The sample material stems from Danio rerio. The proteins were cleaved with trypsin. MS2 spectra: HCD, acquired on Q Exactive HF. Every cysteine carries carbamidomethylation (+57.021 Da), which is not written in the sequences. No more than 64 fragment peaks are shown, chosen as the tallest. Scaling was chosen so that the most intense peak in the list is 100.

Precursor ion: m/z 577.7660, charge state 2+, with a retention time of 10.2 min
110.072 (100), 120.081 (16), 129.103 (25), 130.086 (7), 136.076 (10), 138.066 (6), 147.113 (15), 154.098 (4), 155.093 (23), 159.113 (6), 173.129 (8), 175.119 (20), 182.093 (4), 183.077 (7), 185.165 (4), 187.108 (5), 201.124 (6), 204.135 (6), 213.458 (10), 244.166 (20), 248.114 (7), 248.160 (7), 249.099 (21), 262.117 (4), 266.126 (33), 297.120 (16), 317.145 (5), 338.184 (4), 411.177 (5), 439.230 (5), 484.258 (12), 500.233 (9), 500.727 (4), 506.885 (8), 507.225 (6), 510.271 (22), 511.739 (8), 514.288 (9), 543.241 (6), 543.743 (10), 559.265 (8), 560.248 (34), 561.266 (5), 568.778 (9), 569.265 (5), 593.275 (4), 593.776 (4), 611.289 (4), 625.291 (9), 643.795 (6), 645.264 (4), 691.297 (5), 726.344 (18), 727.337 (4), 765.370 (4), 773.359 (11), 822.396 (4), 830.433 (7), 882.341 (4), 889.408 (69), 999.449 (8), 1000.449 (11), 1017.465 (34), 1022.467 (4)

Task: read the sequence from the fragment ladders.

The 2+ precursor ion, m/z 577.7660, has neutral mass 1153.517 Da.

The y series goes from the C-terminus, and its starting value is water plus a proton (19.018):
y1 175.119: +156.101 = R
y2 338.184: +163.065 = Y
y3 439.230: +101.046 = T
y4 510.271: +71.041 = A
y5 625.291: +115.020 = D
y6 726.344: +101.053 = T
y7 889.408: +163.064 = Y
y8 1017.465: +128.057 = Q
From: last y ion; to: whole peptide (MH+); difference: 137.06 = H

b ions: N-terminus first, starting mass one proton (1.007):
b2 266.126: +265.119 = a gap that could be H + Q
b(n) 645.264: +379.138 = a stretch that the mass alone does not identify

The peptide in the match is HQYTDATYR, at 1153.515 Da by calculation.

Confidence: 0.99
Ions assigned: 110.072 imm. H, 889.408 y7, 1017.465 y8, 266.126 b2, 510.271 y4, 249.099 b2-NH3, 175.119 y1, 726.344 y6, 1000.449 y8-NH3, 136.076 imm. Y, 500.233 y8-H2O++, 625.291 y5, 999.449 y8-H2O, 248.114 b2-H2O, 411.177 b3-H2O, 439.230 y3, 338.184 y2, 645.264 b5, 500.727 y8-NH3++